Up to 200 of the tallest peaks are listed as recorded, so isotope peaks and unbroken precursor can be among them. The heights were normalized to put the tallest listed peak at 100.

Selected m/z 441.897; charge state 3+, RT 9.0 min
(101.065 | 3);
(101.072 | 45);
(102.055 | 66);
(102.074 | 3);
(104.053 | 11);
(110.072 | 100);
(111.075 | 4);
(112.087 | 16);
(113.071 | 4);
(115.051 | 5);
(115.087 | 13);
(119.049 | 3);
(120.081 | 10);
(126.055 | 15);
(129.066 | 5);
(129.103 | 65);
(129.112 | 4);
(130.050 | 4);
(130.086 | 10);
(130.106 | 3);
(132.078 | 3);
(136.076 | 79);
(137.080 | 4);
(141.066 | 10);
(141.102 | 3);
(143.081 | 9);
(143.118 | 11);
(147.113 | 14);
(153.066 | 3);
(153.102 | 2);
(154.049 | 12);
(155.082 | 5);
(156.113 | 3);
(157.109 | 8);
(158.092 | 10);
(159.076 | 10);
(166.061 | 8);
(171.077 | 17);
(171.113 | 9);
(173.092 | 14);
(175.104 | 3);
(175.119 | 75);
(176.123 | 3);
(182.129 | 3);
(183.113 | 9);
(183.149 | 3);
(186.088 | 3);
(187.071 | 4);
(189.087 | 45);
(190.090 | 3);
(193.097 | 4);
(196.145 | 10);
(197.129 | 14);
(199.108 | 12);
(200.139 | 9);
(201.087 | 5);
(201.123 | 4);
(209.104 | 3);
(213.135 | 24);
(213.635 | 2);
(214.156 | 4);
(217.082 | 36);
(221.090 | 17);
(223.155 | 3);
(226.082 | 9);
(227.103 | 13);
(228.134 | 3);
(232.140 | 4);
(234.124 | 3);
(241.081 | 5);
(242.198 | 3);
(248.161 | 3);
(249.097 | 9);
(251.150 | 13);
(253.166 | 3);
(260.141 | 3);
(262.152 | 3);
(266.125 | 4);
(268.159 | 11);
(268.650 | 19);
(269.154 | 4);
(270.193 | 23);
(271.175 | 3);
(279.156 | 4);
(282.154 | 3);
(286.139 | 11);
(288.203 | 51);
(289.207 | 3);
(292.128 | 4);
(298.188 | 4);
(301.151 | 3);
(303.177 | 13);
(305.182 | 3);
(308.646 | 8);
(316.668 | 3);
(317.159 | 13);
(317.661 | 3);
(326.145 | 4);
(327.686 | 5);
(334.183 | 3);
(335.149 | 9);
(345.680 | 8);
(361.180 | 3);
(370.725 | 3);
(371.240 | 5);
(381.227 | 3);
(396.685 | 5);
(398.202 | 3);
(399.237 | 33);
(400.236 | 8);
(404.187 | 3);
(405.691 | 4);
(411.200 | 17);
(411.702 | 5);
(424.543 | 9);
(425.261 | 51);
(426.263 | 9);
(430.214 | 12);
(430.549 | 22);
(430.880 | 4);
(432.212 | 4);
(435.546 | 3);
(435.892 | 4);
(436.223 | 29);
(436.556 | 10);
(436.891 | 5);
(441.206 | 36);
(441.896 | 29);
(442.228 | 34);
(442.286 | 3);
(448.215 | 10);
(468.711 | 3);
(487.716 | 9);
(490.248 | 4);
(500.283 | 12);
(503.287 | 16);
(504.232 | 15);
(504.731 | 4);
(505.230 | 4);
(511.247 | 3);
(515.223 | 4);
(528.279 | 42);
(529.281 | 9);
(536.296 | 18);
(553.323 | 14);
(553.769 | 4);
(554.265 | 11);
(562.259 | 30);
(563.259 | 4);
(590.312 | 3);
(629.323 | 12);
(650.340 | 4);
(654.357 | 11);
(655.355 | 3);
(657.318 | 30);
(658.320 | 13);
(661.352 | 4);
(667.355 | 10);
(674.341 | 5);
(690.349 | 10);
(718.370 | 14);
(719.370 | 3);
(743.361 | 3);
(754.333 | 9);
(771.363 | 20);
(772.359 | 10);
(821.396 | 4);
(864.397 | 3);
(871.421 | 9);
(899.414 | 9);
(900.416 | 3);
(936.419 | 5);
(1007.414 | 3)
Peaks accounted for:
- y1, 175.119
- y2, 288.203
- y3, 425.261
- y3^2, 213.135
- y4, 553.323
- y5, 667.355
- y5^2, 334.183
- b2, 270.193
- b3, 399.237
- b4, 528.279
- b5, 657.318
- b6, 771.363
- b7, 899.414
- y1-H2O, 157.109
- y1-NH3, 158.092
- y2-NH3, 271.175
- y4-NH3, 536.296
- y4-NH3^2, 268.650
- y5-NH3, 650.340
- b2-NH3, 253.166
- b3-H2O, 381.227
- b4-NH3, 511.247
- b6-NH3, 754.333
- a1, 129.112
- a2, 242.198
- a3, 371.240
- a4, 500.283
- a5, 629.323
- a7, 871.421
- precursor-H2O^3, 435.892
- precursor-NH3^3, 436.223
- precursor^3, 441.896
- Imm-Q, 101.072
- Imm-E, 102.055
- Imm-H, 110.072
- Imm-R-NH3, 112.087
- Imm-Q 13C, 102.074
- Imm-H 13C, 111.075
- y1 13C, 176.123
- y3^2 13C, 213.635
- y4-NH3^2 13C, 269.154
- y2 13C, 289.207
- y3 13C, 426.263
- precursor-NH3^3 13C, 436.556
- precursor-NH3^3 13C2, 436.891
- precursor^3 13C, 442.228
- b4 13C, 529.281
- b5 13C, 658.320
- b6 13C, 772.359
- b7 13C, 900.416
Best candidate: RLEEENQHLR
Reliability: 0.99
Modifications: none
Share of listed intensity explained: 46%
Source protein: Sigma-54 dependent DNA-binding response regulator (MXAN_7143, Q1CWG7)
Protein's organism: Myxococcus xanthus
Measured neutral mass: 1322.669 Da

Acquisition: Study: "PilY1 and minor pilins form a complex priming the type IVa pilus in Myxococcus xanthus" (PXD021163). Sample from Myxococcus xanthus DK 1622. The sample: strain: DK1622 derivative. Proteolysis: trypsin. For these measurements the instrument was Q Exactive.